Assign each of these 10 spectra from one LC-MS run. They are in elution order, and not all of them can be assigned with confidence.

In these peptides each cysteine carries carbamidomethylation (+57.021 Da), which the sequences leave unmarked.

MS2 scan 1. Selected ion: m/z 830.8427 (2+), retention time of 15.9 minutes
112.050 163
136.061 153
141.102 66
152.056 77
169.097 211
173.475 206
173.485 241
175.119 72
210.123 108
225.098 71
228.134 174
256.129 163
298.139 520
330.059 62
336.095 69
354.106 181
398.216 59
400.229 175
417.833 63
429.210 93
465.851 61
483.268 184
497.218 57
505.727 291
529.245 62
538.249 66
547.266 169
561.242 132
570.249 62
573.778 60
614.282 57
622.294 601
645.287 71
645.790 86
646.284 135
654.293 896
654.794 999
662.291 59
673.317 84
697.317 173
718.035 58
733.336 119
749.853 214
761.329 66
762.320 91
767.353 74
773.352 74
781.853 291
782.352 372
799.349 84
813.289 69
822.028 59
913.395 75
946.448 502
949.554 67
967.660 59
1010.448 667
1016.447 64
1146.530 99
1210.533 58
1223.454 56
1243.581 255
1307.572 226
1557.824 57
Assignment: S[Phospho]SVPAEPNHDM[Oxidation]PQR, moderate, 75%; or SS[Phospho]VPAEPNHDM[Oxidation]PQR, very weak, 20%
The fragments leave the site open.
Explained peaks under the best match: 175.119 y1; 256.129 b3-H3PO4; 298.139 PAE internal; 336.095 b3-H2O; 354.106 b3; 400.229 y3; 483.268 y4-CH4SO; 497.218 y8-NH3 2+; 505.727 y8 2+; 538.249 y9-CH4SO 2+; 547.266 y4; 561.242 y9-H2O 2+; 570.249 y9 2+; 622.294 y11-CH4SO 2+; 645.287 y11-H2O 2+; 645.790 y11-H2O 2+ iso1; 654.293 y11 2+; 654.794 y11 2+ iso1; 662.291 y5; 781.853 p-H3PO4 2+; 782.352 p-H3PO4 2+ iso1; 799.349 y6; 913.395 y7; 946.448 y8-CH4SO; 1010.448 y8; 1016.447 b10-H3PO4; 1146.530 y10-CH4SO; 1210.533 y10; 1243.581 y11-CH4SO; 1307.572 y11

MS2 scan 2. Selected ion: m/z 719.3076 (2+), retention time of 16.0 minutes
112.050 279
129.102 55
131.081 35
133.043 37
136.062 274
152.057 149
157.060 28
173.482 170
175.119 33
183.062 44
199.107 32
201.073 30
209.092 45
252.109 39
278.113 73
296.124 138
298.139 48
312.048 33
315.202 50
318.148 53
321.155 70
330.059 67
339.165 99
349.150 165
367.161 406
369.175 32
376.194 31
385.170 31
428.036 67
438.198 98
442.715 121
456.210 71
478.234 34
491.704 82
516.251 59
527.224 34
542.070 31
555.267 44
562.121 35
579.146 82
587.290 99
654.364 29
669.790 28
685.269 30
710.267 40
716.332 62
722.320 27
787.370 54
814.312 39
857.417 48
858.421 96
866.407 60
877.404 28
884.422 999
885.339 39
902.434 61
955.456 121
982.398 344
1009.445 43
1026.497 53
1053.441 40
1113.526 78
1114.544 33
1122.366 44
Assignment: EPSAAPAEAAS[Phospho]SNR, moderate, 80%; or EPSAAPAEAASS[Phospho]NR, very weak, 10%
The fragments leave the site open.
Explained peaks under the best match: 175.119 y1; 199.107 a2; 209.092 b2-H2O; 296.124 b3-H2O; 298.139 PAE internal; 367.161 b4-H2O; 369.175 APAE internal; 376.194 y3; 385.170 b4; 438.198 b5-H2O; 442.715 y9-H3PO4 2+; 456.210 b5; 478.234 y10-H3PO4 2+; 491.704 y9 2+; 516.251 y5-H3PO4; 527.224 y10 2+; 587.290 y6-H3PO4; 685.269 y6; 716.332 y7-H3PO4; 787.370 y8-H3PO4; 814.312 y7; 877.404 b10-H2O; 884.422 y9-H3PO4; 885.339 y8; 955.456 y10-H3PO4; 982.398 y9; 1026.497 y11-H3PO4; 1053.441 y10; 1113.526 y12-H3PO4

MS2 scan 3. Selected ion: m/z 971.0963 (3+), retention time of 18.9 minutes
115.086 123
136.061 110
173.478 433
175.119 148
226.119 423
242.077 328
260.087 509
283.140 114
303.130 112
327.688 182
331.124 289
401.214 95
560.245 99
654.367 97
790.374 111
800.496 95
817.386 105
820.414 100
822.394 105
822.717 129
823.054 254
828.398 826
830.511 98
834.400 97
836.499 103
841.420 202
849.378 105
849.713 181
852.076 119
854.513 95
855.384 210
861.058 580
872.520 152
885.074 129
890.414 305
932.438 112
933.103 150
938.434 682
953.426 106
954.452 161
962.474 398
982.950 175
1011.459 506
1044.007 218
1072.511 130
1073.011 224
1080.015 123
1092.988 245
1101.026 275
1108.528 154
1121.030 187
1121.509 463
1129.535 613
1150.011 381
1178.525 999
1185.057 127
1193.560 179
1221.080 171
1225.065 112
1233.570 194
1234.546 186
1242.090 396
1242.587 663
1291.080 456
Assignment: GSDAPQGGGYGGGAPSTSTNTNRS[Phospho]PRPER, moderate, 65%; or GSDAPQGGGYGGGAPSTS[Phospho]TNTNRSPRPER, very weak, 10%; or GSDAPQGGGYGGGAPS[Phospho]TSTNTNRSPRPER, very weak, 5%; or GSDAPQGGGYGGGAPSTSTNT[Phospho]NRSPRPER, very weak, 5%; or anything else, very weak, 15%
The fragments leave the site open.
Explained peaks under the best match: 175.119 y1; 226.119 PQ internal; 242.077 b3-H2O; 260.087 b3; 283.140 PQG internal; 303.130 a4; 327.688 y5 2+; 331.124 b4; 401.214 y3; 560.245 PQGGGY internal; 654.367 y5; 841.420 y15-H3PO4 2+; 890.414 y15 2+; 938.434 p-H3PO4 3+; 962.474 y19-H3PO4 2+; 982.950 y18 2+; 1011.459 y19 2+; 1044.007 y20-H3PO4 2+; 1072.511 y21-H3PO4 2+; 1073.011 y21-H3PO4 2+ iso1; 1092.988 y20 2+; 1101.026 y22-H3PO4 2+; 1121.509 y21 2+; 1129.535 y23-H3PO4 2+; 1150.011 y22 2+; 1178.525 y23 2+; 1193.560 y24-H3PO4 2+; 1242.090 y25-H3PO4 2+; 1242.587 y25-H3PO4 2+ iso1; 1291.080 y25 2+

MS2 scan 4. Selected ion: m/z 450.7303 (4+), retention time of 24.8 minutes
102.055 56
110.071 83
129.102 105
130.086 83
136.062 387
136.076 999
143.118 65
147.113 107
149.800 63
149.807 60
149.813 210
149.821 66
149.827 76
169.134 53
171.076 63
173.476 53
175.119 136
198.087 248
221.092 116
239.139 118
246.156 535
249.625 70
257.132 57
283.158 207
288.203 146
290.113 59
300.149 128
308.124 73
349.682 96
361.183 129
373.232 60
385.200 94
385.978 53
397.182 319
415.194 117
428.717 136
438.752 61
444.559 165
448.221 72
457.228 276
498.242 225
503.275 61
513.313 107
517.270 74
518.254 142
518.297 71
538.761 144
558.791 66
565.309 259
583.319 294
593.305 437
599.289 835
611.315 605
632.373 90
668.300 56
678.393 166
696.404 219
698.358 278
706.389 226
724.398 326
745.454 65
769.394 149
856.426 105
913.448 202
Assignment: EERPVIYGSAVTHDAR, very strong, 99%
Explained peaks: 102.055 a1; 110.071 imm(H); 136.076 imm(Y); 175.119 y1; 221.092 YG internal; 246.156 y2; 249.625 y4 2+; 290.113 YGS-H2O internal; 300.149 y5 2+; 308.124 YGS internal; 349.682 y6 2+; 361.183 y3; 385.200 y7 2+; 397.182 b3-H2O; 415.194 b3; 428.717 y8 2+; 448.221 y9-H2O 2+; 457.228 y9 2+; 498.242 y4; 538.761 y10 2+; 583.319 a5; 593.305 b5-H2O; 599.289 y5; 611.315 b5; 696.404 a6; 698.358 y6; 706.389 b6-H2O; 724.398 b6; 769.394 y7; 856.426 y8; 913.448 y9

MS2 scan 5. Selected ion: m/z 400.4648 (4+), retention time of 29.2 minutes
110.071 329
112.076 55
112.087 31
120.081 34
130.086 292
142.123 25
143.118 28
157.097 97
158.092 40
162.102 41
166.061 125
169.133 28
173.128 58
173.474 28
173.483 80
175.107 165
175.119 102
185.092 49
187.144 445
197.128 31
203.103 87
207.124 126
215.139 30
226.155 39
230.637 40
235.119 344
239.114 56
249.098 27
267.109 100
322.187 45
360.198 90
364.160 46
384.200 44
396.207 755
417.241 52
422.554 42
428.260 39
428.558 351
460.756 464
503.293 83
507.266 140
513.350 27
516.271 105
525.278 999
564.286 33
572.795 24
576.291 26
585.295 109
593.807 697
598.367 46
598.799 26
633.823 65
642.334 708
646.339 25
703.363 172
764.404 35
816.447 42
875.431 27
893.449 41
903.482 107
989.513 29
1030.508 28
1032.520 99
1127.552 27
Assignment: TTIPHESLGRFGAGR, very strong, 99%
Explained peaks: 110.071 imm(H); 112.087 imm(R-NH3); 120.081 imm(F); 158.092 y1-NH3; 175.107 a2; 175.119 y1; 185.092 b2-H2O; 187.144 TI-CO internal; 197.128 TI-H2O internal; 203.103 b2; 207.124 PH-CO internal; 215.139 TI internal; 235.119 PH internal; 239.114 HE-CO internal; 249.098 HE-H2O internal; 267.109 HE internal; 360.198 y4; 364.160 PHE internal; 396.207 y11 3+; 417.241 y8 2+; 428.558 y12 3+; 460.756 y9 2+; 507.266 y5; 516.271 y10-H2O 2+; 525.278 y10 2+; 585.295 y11-NH3 2+; 593.807 y11 2+; 633.823 y12-NH3 2+; 642.334 y12 2+; 646.339 y6-NH3; 703.363 y7-NH3; 816.447 y8-NH3; 903.482 y9-NH3; 1032.520 y10-NH3

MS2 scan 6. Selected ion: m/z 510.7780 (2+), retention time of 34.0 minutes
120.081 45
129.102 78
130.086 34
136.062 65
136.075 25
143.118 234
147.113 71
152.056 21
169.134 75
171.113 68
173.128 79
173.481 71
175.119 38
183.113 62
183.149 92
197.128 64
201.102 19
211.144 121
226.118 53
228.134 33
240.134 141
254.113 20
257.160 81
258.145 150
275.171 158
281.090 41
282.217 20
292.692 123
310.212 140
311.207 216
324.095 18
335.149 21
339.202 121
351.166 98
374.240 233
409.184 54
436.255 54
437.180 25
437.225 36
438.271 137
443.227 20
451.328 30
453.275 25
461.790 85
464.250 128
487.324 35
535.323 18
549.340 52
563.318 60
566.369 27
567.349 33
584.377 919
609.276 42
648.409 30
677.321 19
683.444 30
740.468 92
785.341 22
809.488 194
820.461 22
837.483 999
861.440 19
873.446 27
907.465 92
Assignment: IS[Phospho]GVPIVQK, very strong, 99%
Explained peaks: 129.102 y1-H2O; 130.086 y1-NH3; 147.113 y1; 169.134 VP-CO internal; 183.113 b2-H3PO4; 183.149 PI-CO internal; 197.128 VP internal; 211.144 PI internal; 228.134 VQ internal; 240.134 b3-H3PO4; 257.160 y2-H2O; 258.145 y2-NH3; 275.171 y2; 281.090 b2; 292.692 y5 2+; 310.212 VPI internal; 324.095 S[Phospho]GV internal; 339.202 b4-H3PO4; 374.240 y3; 409.184 a4; 436.255 b5-H3PO4; 437.180 b4; 438.271 PIVQ internal; 461.790 p-H3PO4 2+; 487.324 y4; 549.340 b6-H3PO4; 567.349 y5-NH3; 584.377 y5; 648.409 b7-H3PO4; 683.444 y6; 740.468 y7; 809.488 y8-H3PO4; 907.465 y8

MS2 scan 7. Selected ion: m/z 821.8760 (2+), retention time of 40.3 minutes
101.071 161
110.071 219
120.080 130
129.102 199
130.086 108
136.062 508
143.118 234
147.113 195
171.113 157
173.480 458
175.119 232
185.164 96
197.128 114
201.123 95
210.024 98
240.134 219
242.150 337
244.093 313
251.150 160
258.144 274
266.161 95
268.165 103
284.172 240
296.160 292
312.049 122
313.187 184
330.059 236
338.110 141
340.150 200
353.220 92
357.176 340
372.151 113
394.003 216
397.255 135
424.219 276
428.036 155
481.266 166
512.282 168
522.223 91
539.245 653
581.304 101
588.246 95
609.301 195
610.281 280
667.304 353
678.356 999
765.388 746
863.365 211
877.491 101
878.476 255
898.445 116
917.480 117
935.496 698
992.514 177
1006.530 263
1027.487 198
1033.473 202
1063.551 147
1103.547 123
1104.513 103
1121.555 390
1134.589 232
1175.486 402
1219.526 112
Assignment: [Gln->pyro-Glu]-QALQDAGLSPS[Phospho]DIHK, very strong, 98%
Explained peaks: 101.071 imm(Q); 110.071 imm(H); 129.102 y1-H2O; 130.086 y1-NH3; 143.118 GL-CO internal; 147.113 y1; 171.113 GL internal; 201.123 LS internal; 240.134 GLS-H2O internal; 242.150 LQ internal; 244.093 QD internal; 251.150 IH internal; 258.144 GLS internal; 266.161 y2-H2O; 268.165 a3; 284.172 y2; 296.160 b3; 313.187 ALQ internal; 357.176 LQD internal; 372.151 QDAG internal; 397.255 y3; 424.219 b4; 512.282 y4; 522.223 b5-NH3; 539.245 b5; 581.304 y5-H3PO4; 610.281 b6; 667.304 b7; 678.356 y6-H3PO4; 765.388 y7-H3PO4; 863.365 y7; 878.476 y8-H3PO4; 935.496 y9-H3PO4; 1006.530 y10-H3PO4; 1033.473 y9; 1104.513 y10; 1121.555 y11-H3PO4; 1219.526 y11

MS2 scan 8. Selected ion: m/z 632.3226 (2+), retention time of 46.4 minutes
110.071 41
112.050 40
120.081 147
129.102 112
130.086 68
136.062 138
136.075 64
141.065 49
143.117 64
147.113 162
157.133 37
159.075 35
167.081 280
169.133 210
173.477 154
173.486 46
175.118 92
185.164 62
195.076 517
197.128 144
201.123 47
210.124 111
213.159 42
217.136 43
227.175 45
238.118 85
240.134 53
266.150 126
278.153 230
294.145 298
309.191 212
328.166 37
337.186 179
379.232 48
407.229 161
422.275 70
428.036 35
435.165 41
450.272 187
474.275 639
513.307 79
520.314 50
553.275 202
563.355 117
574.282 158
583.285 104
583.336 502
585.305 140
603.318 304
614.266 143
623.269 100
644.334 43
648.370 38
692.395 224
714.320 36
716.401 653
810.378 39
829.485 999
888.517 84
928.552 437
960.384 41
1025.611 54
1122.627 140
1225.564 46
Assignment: AS[Phospho]PVLLEPVMK, very strong, 99%
Explained peaks: 129.102 y1-H2O; 130.086 y1-NH3; 141.065 b2-H3PO4; 147.113 y1; 169.133 PV-CO internal; 185.164 VL-CO internal; 197.128 PV internal; 213.159 VL internal; 227.175 LL internal; 238.118 b3-H3PO4; 278.153 y2; 328.166 PVM internal; 337.186 b4-H3PO4; 435.165 b4; 450.272 b5-H3PO4; 474.275 y4; 513.307 y9 2+; 563.355 b6-H3PO4; 583.336 p-H3PO4 2+; 585.305 y5-H2O; 603.318 y5; 692.395 b7-H3PO4; 716.401 y6; 829.485 y7; 888.517 b9-H3PO4; 928.552 y8; 1025.611 y9

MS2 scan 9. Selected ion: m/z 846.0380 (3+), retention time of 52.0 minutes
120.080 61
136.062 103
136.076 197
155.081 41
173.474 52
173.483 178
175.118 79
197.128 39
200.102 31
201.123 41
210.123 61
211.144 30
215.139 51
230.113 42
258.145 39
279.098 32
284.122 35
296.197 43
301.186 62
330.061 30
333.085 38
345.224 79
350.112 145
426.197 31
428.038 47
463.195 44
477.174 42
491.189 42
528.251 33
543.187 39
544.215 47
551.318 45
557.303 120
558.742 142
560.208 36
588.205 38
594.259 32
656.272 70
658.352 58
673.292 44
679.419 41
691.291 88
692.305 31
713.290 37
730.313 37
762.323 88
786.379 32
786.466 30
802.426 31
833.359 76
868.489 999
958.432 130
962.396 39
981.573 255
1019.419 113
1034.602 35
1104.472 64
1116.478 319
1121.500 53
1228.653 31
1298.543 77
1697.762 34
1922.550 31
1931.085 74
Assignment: QAMDNLGLDYVEAPGEAAFY[Phospho]GPK, very strong, 99%
Explained peaks: 120.080 imm(F); 136.076 imm(Y); 200.102 b2; 284.122 PGE internal; 301.186 y3; 426.197 PGEAA internal; 543.187 b5-NH3; 544.215 y4; 558.742 y10 2+; 560.208 b5; 594.259 y11 2+; 656.272 b6-NH3; 673.292 b6; 691.291 y5; 713.290 b7-NH3; 730.313 b7; 762.323 y6; 833.359 y7; 958.432 b9; 962.396 y8; 1019.419 y9; 1104.472 b10-NH3; 1116.478 y10; 1121.500 b10; 1298.543 y12-H2O

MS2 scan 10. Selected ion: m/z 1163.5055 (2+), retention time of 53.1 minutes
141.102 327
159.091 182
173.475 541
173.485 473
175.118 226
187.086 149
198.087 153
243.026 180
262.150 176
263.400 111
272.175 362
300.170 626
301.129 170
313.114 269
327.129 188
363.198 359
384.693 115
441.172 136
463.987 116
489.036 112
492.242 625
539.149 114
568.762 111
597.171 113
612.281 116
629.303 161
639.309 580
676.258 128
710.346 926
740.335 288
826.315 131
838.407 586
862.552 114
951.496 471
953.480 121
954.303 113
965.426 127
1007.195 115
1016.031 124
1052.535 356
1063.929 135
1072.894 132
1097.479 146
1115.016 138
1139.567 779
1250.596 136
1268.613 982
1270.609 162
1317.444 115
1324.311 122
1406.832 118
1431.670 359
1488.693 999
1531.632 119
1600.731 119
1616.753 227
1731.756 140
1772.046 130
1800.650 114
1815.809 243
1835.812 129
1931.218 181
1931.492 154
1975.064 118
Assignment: LWNT[Phospho]DQGYESTLQAFETSR, very strong, 99%
Explained peaks: 159.091 imm(W); 175.118 y1; 262.150 y2; 272.175 a2; 300.170 b2; 301.129 WN internal; 363.198 y3; 492.242 y4; 539.149 NT[Phospho]DQ internal; 597.171 WNT[Phospho]D internal; 612.281 b5-H3PO4; 639.309 y5; 710.346 y6; 740.335 b6-H3PO4; 838.407 y7; 951.496 y8; 1052.535 y9; 1139.567 y10; 1250.596 y11-H2O; 1268.613 y11; 1431.670 y12; 1488.693 y13; 1616.753 y14

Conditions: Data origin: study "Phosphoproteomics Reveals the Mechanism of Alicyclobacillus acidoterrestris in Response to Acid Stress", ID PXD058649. Sample organism: Alicyclobacillus acidoterrestris. The sample: material: cells; medium: AAM medium. Protein cleavage by trypsin. Note that the data were acquired on Q Exactive HF with HCD fragmentation.